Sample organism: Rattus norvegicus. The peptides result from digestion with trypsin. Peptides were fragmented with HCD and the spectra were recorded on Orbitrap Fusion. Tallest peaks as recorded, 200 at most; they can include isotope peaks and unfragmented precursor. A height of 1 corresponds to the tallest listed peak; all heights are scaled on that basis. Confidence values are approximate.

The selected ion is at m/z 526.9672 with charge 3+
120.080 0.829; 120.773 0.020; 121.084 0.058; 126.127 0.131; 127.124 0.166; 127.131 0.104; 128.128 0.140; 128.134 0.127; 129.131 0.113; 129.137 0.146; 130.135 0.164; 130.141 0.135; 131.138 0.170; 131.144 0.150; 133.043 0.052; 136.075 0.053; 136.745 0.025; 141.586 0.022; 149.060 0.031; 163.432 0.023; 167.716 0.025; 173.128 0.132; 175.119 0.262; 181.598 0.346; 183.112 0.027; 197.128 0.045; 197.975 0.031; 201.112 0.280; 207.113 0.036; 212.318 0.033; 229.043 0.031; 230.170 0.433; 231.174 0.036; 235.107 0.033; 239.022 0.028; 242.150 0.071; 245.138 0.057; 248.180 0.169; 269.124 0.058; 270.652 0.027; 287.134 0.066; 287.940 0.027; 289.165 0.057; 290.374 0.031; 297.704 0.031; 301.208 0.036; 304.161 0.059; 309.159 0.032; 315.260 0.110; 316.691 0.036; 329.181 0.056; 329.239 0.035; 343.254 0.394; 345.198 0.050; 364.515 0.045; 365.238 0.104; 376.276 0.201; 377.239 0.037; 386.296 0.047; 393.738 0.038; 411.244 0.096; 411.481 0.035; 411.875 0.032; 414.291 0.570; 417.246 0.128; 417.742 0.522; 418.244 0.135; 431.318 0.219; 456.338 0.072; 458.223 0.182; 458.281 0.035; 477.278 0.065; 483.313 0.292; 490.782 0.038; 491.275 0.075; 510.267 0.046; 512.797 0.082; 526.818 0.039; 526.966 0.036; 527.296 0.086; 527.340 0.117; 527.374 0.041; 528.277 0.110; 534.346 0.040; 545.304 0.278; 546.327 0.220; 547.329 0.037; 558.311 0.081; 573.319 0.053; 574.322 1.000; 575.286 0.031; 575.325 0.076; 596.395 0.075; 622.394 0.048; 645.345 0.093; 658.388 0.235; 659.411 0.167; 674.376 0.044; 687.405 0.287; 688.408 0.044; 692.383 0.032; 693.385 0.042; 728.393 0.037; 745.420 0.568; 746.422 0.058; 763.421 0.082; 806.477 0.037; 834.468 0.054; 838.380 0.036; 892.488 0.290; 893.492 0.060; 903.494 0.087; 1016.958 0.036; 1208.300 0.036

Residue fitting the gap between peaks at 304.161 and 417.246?
They sit 113.085 apart, and that matches leucine or isoleucine (L/I) (residue mass 113.084).

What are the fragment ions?
y1 +R 175.119
y2 +E 304.161
y3 +L 417.246
y4 +Q 545.304
y5 +I 658.388
y6 +S 745.420
y7 +F 892.488
b1 +[TMT6plex]-I 343.254
b2 +A 414.291
b3 +C[Carbamidomethyl] 574.322
b4 +I 687.405
b5 +F 834.468
y2-NH3 287.134
y4-H2O 527.296
y6-NH3 728.393
b6-H2O 903.494
a1 315.260
a2 386.296
a3 546.327
a4 659.411
a5 806.477
prec+++ 526.966
int FS-CO 207.113
int FS 235.107
int IQ 242.150
int SIQ 329.181
imm(F) 120.080
imm(C(cam)) 133.043
tag ion 230.170
reporter 126.127
reporter 127.124
reporter 127.131
reporter 128.128
reporter 128.134
reporter 129.131
reporter 129.137
reporter 130.135
reporter 130.141
reporter 131.138
reporter 131.144
imm(F) isotope 121.084
tag ion isotope 231.174
a3 isotope 547.329
b3 isotope 575.325
b4 isotope 688.408
y6 isotope 746.422
y7 isotope 893.492

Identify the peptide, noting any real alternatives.
- [TMT6plex]-IAC[Carbamidomethyl]IFSIQLER | 99%

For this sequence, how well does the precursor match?
The expected m/z is 526.9674, making the error -0.3 ppm.

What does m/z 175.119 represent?
m/z 175.119 = y1; the last residue (R), charge 1+.

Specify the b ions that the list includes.
b1, b2, b3, b4 and b5.

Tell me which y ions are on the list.
y1, y2, y3, y4, y5, y6 and y7.